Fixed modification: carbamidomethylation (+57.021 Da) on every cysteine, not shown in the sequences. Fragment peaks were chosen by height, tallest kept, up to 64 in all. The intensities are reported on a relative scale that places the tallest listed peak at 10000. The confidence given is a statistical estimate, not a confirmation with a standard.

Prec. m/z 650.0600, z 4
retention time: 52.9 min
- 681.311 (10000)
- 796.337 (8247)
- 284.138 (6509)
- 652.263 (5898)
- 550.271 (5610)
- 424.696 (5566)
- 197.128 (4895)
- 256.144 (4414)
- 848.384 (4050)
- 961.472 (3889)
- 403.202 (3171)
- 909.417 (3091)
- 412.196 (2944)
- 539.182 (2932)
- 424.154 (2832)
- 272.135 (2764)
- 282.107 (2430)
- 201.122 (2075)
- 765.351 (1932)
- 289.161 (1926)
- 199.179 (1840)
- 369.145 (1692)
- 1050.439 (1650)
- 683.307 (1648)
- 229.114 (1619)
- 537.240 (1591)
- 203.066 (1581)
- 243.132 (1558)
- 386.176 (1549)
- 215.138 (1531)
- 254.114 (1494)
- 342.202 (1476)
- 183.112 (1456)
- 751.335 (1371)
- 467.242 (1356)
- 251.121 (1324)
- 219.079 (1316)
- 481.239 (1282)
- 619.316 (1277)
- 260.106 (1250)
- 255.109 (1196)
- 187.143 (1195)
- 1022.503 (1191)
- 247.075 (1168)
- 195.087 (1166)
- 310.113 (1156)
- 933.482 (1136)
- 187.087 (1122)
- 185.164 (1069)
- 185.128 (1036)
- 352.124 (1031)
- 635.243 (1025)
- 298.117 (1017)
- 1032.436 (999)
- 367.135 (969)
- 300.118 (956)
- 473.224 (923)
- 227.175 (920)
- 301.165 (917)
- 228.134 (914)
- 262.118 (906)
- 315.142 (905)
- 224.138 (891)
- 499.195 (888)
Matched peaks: 289.161 = y2 +NR, 403.202 = y3 +N, 550.271 = y4 +F, 681.311 = y5 +M, 796.337 = y6 +D, 909.417 = y7 +L, 1022.503 = y8 +L, 203.066 = b2 +DS, 300.118 = b3 +P, 1050.439 = b10, 272.135 = y2-NH3, 386.176 = y3-NH3, 282.107 = b3-H2O, 1032.436 = b10-H2O, 310.113 = internal DGH, 342.202 = internal LLD, 367.135 = internal HND, 412.196 = internal PWQ, 424.154 = internal DGHN, 619.316 = internal PVIDGH
Ranked matches:
1. DSPVIDGHNDLPWQLLDMFNNR as its M+1 isotope - probable, 90%
Formula: C114H170N32O36S
Theoretical neutral mass: 2595.2176 Da
Share of listed intensity explained: 40%
Organism: Homo sapiens
Measured neutral mass: 2596.211 Da (M+1 peak)

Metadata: Derived from Homo sapiens. Sample details: material: urinary exosomes. The proteins were cleaved with trypsin. Frag. method: HCD.